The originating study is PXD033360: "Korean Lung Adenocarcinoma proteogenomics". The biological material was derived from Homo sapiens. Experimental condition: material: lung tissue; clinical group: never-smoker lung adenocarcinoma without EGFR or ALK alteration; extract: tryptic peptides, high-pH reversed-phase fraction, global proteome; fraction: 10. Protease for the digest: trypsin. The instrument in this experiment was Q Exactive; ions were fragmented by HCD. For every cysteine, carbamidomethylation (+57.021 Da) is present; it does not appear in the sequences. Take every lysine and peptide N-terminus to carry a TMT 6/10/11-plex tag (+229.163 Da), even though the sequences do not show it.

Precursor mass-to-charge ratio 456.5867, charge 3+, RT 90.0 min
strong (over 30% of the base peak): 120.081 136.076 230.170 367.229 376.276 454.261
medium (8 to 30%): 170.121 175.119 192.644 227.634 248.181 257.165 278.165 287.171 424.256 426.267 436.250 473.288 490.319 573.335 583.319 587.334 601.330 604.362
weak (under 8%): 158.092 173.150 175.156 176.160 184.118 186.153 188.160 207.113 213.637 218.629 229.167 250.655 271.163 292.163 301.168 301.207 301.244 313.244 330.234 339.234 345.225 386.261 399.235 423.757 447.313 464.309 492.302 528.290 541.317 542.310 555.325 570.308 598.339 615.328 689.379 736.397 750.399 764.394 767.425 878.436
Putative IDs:
1. HSFYNNK	0.99
Modified residues: only the fixed ones
Precursor mass error: -1.2 ppm
Intensity explained: 67%
Bond coverage: 6 of 6
Protein: Zinc finger CCCH domain-containing protein 7B (ZC3H7B, Q9UGR2)
Protein's organism: Homo sapiens
Residues whose order the peaks leave open: none
Explained peaks: {"376.276": "y_1", "490.319": "y_2", "604.362": "y_3", "767.425": "y_4", "367.229": "b_1", "184.118": "b_1(2+)", "454.261": "b_2", "227.634": "b_2(2+)", "601.330": "b_3", "301.168": "b_3(2+)", "764.394": "b_4", "878.436": "b_5", "473.288": "y_2-17", "587.334": "y_3-17", "750.399": "y_4-17", "436.250": "b_2-18", "218.629": "b_2-18(2+)", "583.319": "b_3-18", "292.163": "b_3-18(2+)", "339.234": "a_1", "426.267": "a_2", "573.335": "a_3", "736.397": "a_4", "120.081": "immonium F", "136.076": "immonium Y", "230.170": "intact tag"}